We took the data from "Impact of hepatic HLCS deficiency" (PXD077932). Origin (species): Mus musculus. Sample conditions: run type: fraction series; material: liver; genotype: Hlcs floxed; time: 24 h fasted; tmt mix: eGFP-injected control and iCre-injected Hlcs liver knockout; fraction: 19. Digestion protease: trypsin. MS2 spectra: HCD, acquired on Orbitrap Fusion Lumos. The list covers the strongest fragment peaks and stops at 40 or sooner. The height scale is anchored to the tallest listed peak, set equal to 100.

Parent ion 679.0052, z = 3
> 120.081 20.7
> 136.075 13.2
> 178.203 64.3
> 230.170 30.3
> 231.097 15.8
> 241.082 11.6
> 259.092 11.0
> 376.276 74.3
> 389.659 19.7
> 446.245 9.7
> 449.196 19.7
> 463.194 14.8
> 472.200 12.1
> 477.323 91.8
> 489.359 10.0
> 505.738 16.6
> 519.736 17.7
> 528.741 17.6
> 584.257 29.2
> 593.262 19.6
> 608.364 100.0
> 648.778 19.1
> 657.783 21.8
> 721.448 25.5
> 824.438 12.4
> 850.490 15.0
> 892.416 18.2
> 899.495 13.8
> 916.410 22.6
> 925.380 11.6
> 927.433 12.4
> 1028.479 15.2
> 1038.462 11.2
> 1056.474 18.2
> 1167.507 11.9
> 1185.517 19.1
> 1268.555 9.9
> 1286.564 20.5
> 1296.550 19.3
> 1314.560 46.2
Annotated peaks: 376.276 -> y1+ | 477.323 -> y2+ | 608.364 -> y3+ | 721.448 -> y4+ | 850.490 -> y5+ | 824.438 -> y11++ | 259.092 -> b2+ | 472.200 -> b7++ | 1056.474 -> b8+ | 528.741 -> b8++ | 1185.517 -> b9+ | 593.262 -> b9++ | 1314.560 -> b10+ | 657.783 -> b10++ | 241.082 -> b2-H2O+ | 389.659 -> b6-H2O++ | 925.380 -> b7-H2O+ | 463.194 -> b7-H2O++ | 1038.462 -> b8-H2O+ | 519.736 -> b8-H2O++ | 1167.507 -> b9-H2O+ | 584.257 -> b9-H2O++ | 1296.550 -> b10-H2O+ | 648.778 -> b10-H2O++ | 231.097 -> a2+ | 1028.479 -> a8+ | 1286.564 -> a10+ | 120.081 -> F immonium | 230.170 -> whole tag
Top candidate: EEEHDRFLEEIMTK(tmt), secure, 99%
Modified residues: a TMT 6/10/11-plex tag on K14
Formula: C85[13C]4H140N21[15N]O30S
Monoisotopic mass: 2033.9931 Da
Mass error: +0.3 ppm
Cleavages seen: 9 of 13
Protein: Inosine-5'-monophosphate dehydrogenase 2 (Impdh2, P24547)
Location: 168-181
Species: Mus musculus
Observed mass: 2033.994 Da